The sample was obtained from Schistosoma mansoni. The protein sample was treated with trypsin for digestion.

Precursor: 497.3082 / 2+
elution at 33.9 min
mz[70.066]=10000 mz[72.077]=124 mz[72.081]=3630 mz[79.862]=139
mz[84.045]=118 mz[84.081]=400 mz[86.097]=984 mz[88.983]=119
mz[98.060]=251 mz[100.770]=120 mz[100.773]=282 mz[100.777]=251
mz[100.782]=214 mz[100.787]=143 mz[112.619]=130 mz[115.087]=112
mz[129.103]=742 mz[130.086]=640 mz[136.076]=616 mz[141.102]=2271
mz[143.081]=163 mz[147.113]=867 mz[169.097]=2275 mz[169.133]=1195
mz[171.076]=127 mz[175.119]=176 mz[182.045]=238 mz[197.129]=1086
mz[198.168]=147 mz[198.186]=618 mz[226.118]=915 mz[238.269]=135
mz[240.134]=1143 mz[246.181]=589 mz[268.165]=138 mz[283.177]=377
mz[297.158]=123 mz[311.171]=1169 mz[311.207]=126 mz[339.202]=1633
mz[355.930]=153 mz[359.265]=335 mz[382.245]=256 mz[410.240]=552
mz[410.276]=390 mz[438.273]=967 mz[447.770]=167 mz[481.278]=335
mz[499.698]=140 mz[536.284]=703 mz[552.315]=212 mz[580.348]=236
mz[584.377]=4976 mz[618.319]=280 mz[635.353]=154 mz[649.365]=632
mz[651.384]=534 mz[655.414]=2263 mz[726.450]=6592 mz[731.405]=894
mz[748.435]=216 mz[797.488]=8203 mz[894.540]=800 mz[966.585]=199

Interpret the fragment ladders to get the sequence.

The 2+ precursor ion, m/z 497.3082, has neutral mass 992.602 Da.

The y series is read from the C-terminus and starts from water plus a proton (19.018):
y1 147.113: +128.095 = K
y2 246.181: +99.068 = V
y3 359.265: +113.084 = L/I
y5 584.377: +225.112 = a mass that would fit P + Q
y6 655.414: +71.037 = A
y7 726.450: +71.036 = A
y8 797.488: +71.038 = A
y9 894.540: +97.052 = P
MH+ minus the last y ion: 99.07 = V

Take a proton (1.007) as the start and read the b series from the N-terminus:
b2 197.129: +196.122 = a mass that would fit P + V
b3 268.165: +71.036 = A
b4 339.202: +71.037 = A
b5 410.240: +71.038 = A
b7 635.353: +225.113 = a mass that would fit P + Q
b8 748.435: +113.082 = L/I
From the final b ion to the full peptide (MH+, water subtracted): 227.16 = a mass that would fit K + V

Partial sequence: VPAAA[225.113]LVK. L is written for L/I.

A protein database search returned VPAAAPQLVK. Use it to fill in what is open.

- PQ: calculated 225.111, observed 225.113
Whole peptide: calculated 992.602 Da, measured 992.602.

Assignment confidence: 0.99
Peak identities: y1 +K at 147.113 | y2 +V at 246.181 | y3 +L at 359.265 | y5 +PQ at 584.377 | y6 +A at 655.414 | y7 +A at 726.450 | y8 +A at 797.488 | y9 +P at 894.540 | y9(2+) at 447.770 | b2 +VP at 197.129 | b3 +A at 268.165 | b4 +A at 339.202 | b5 +A at 410.240 | b7 +PQ at 635.353 | b8 +L at 748.435 | y1-H2O at 129.103 | y1-NH3 at 130.086 | b7-NH3 at 618.319 | b8-NH3 at 731.405 | a2 at 169.133 | a4 at 311.207 | a5 at 382.245 | internal AA-CO at 115.087 | internal PA-CO at 141.102 | internal AA at 143.081 | internal PA at 169.097 | internal PQ at 226.118 | internal PAA at 240.134 | internal APQ at 297.158 | internal PAAA at 311.171 | internal PQLV at 438.273 | internal PAAAPQ at 536.284 | immonium P at 70.066 | immonium V at 72.081 | immonium Q-NH3 at 84.045 | immonium K-NH3 at 84.081 | immonium L/I at 86.097